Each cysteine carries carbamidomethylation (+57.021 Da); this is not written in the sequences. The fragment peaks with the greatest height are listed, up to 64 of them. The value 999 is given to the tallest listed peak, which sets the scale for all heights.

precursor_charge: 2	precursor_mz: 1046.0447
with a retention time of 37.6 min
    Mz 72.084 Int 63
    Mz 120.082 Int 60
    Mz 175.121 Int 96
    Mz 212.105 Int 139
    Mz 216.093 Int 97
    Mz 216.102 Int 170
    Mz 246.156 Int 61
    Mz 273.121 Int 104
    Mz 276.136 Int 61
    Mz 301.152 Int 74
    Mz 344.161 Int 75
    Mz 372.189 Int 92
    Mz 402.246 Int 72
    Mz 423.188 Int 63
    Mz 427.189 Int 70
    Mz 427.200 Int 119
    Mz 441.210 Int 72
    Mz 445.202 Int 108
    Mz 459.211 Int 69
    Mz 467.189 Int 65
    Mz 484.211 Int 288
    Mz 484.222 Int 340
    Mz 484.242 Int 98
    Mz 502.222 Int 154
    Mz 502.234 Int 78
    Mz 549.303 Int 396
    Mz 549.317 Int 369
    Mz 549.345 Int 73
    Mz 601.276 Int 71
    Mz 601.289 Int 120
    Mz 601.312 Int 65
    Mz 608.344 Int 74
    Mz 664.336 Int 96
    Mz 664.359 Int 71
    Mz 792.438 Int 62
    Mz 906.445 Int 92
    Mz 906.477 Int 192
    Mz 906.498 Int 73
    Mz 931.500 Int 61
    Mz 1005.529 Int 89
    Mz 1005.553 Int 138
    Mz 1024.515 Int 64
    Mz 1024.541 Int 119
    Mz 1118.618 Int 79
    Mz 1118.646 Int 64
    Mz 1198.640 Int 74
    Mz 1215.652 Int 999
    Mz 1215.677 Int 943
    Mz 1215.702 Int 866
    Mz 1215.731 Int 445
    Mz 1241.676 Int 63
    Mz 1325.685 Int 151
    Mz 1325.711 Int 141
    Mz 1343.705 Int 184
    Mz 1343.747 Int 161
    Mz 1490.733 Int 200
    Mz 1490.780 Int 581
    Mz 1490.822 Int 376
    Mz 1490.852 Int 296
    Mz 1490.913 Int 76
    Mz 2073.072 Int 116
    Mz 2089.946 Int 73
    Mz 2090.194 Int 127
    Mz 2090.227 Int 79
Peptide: (+43.01)-SVNTGVFQPLVNKDFGVAR
Confidence in the match: 0.90
Modifications: carbamylation on the N-terminus
Calculated mass: 2090.0909 Da
Error: -7.7 ppm
Intensity explained: 38%
Taxon: Streptomyces globisporus
Measured neutral mass: 2090.075 Da
Stretches of unproven order: S1-V2, G16-V17
Fragment assignments: y1+ +R 175.121; y2+ +A 246.156; y4+ +GV 402.246; y5+ +F 549.317; y6+ +D 664.336; y7+ +K 792.438; y8+ +N 906.477; y9+ +V 1005.553; y10+ +L 1118.618; y11+ +P 1215.677; y11++ 608.344; y12+ +Q 1343.747; y13+ +F 1490.822; y17++ 931.500; b3+ +(+43.01)-SVN 344.161; b4+ +T 445.202; b5+ +G 502.222; b6+ +V 601.289; y11-NH3+ 1198.640; y12-H2O+ 1325.711; b2-H2O+ 212.105; b4-H2O+ 427.189; b5-H2O+ 484.211; internal NTG 273.121; internal VNTG 372.189; immonium F 120.082

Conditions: The sample was taken from Streptomyces globisporus. Mycelium sonicated in ammonium bicarbonate, TCA/acetone precipitation, DTT reduction, iodoacetamide alkylation, trypsin/LysC digestion; microflow C18 LC (90 min gradient) on a TripleTOF 5600, positive ESI, data-dependent acquisition. Sample details: material: mycelium; setting: rhizosphere isolate of wild medicinal plants; medium: ISP-4 broth; time: 3 days growth; extract: intracellular proteins, tryptic digest. Enzymatic digestion was performed using trypsin. Recorded on TripleTOF 5600.